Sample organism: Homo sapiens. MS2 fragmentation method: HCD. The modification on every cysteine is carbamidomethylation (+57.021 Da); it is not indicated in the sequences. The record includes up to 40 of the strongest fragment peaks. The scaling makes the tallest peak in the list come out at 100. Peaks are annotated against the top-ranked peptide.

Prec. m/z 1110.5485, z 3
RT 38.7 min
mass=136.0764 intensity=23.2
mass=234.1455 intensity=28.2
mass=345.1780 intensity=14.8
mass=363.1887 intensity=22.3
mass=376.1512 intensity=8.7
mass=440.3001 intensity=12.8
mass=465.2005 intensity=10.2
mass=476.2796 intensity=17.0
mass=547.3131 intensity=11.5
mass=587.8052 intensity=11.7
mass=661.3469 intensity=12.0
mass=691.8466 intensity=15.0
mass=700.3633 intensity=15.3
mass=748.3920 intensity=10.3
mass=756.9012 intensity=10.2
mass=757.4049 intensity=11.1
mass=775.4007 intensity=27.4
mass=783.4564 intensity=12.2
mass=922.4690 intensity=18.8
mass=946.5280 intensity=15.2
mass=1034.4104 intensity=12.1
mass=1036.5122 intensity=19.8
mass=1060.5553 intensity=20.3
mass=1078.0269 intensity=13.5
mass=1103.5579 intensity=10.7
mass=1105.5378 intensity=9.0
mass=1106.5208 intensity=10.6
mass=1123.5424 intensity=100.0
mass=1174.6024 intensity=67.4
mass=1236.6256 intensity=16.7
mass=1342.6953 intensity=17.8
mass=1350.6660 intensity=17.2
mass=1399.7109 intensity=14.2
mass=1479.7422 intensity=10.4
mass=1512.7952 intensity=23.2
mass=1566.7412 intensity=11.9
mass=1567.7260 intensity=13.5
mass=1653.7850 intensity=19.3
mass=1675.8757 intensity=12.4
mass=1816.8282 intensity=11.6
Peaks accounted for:
* 234.1455 = y2 +SK
* 363.1887 = y3 +E
* 476.2796 = y4 +L
* 547.3131 = y5 +A
* 661.3469 = y6 +N
* 775.4007 = y7 +N
* 922.4690 = y8 +F
* 1036.5122 = y9 +N
* 1123.5424 = y10 +S
* 1236.6256 = y11 +I
* 1350.6660 = y12 +N
* 1566.7412 = y14 +SE
* 1653.7850 = y15 +S
* 1816.8282 = y16 +Y
* 1078.0269 = y20++
* 440.3001 = b4
* 783.4564 = b7 +TNQ
* 946.5280 = b8 +Y
* 1060.5553 = b9 +N
* 1174.6024 = b10 +N
* 587.8052 = b10++
* 1342.6953 = b12 +PA
* 1399.7109 = b13 +G
* 700.3633 = b13++
* 1512.7952 = b14 +L
* 756.9012 = b14++
* 1675.8757 = b15 +Y
* 1103.5579 = b20++
* 345.1780 = y3-H2O
* 1105.5378 = y10-H2O
* 1106.5208 = y10-NH3
* 691.8466 = b13-NH3++
* 748.3920 = b14-NH3++
* 136.0764 = Imm-Y
* 757.4049 = b14++ 13C
Candidate sequences: {"ARVITNQYNNPAGLYSSENISNFNNALESK with an M+1 precursor": "highly likely"}
Modifications: none | Calculated mass: 3327.6120 Da | Bonds covered: 21 of 29 | Source protein: PDZ and LIM domain protein 1 (PDLIM1, O00151) | Position in protein: 137-166 | Species: Homo sapiens